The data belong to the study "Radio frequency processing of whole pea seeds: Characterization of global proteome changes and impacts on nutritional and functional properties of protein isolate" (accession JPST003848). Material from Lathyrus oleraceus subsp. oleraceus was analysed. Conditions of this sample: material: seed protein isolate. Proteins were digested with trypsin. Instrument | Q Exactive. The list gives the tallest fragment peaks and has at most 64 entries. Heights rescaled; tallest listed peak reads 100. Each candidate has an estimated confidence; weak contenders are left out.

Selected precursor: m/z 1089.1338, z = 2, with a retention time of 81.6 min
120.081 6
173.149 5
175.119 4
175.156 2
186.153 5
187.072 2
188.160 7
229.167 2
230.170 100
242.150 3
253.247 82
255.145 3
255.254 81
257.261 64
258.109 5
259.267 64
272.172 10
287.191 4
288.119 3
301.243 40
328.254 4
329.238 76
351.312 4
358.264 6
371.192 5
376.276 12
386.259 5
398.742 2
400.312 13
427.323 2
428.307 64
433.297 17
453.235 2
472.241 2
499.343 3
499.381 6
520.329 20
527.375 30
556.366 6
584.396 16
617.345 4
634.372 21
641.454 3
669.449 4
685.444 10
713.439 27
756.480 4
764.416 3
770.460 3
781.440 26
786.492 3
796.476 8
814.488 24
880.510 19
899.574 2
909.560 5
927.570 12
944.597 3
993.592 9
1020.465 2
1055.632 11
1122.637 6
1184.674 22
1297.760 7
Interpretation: [TMT6plex]-VVVGETLQEIVFNSGK[TMT6plex] (confidence 99%)
Modifications: a TMT 6/10/11-plex tag on the N-terminus and a TMT 6/10/11-plex tag on K16
Theoretical neutral mass: 2176.2509 Da
Error: +1.0 ppm
Marked peaks:
120.081  imm(F)
187.072  int(GE)
230.170  whole tag
242.150  int(LQ)
258.109  int(QE)
288.119  int(GET)
301.243  a1
329.238  b1
358.264  y1-H2O
371.192  int(LQE)
376.276  y1
400.312  a2
428.307  b2
433.297  y2
472.241  int(ETLQ)
499.381  a3
520.329  y3
527.375  b3
584.396  b4
617.345  y4-NH3
634.372  y4
685.444  a5
713.439  b5
764.416  y5-NH3
781.440  y5
786.492  a6
796.476  b6-H2O
814.488  b6
880.510  y6
899.574  a7
909.560  b7-H2O
927.570  b7
993.592  y7
1055.632  b8
1122.637  y8
1184.674  b9
1297.760  b10